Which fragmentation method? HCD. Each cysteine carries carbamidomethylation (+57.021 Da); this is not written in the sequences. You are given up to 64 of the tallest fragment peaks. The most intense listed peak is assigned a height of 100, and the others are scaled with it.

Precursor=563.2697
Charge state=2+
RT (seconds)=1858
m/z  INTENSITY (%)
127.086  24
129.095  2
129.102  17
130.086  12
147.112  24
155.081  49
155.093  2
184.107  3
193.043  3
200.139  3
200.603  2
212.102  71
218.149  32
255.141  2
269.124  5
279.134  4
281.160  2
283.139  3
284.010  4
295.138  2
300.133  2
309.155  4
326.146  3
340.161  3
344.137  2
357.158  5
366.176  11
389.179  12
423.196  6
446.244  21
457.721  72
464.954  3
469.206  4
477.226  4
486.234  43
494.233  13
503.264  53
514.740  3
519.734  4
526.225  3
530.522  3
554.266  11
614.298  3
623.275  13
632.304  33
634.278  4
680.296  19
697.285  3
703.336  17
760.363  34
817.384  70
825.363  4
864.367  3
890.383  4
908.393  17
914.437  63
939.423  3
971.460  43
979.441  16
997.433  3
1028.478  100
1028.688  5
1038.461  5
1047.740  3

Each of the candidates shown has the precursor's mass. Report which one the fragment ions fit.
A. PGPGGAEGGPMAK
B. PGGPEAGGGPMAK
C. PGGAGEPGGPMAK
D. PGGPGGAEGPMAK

Option D. Matched b and y ions by option: 17 for A, 18 for B, 19 for C and 23 for D.

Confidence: 0.99
Ion assignments:
y1	147.112
y2	218.149
y4	446.244
y5	503.264
y6	632.304
y7	703.336
y8	760.363
y9	817.384
y10	914.437
y10^2+	457.721
y11	971.460
y11^2+	486.234
y12	1028.478
y12^2+	514.740
b2	155.081
b3	212.102
b4	309.155
b5	366.176
b6	423.196
b7	494.233
b8	623.275
b9	680.296
b11	908.393
y1-H2O	129.102
y1-NH3	130.086
y2-H2O	200.139
y6-H2O	614.298
y11-H2O^2+	477.226
b11-H2O	890.383
a2	127.086
a3	184.107
a4	281.160
precursor-H2O^2+	554.266
internal GGPG	269.124
internal PGGA	283.139
internal GPMA	357.158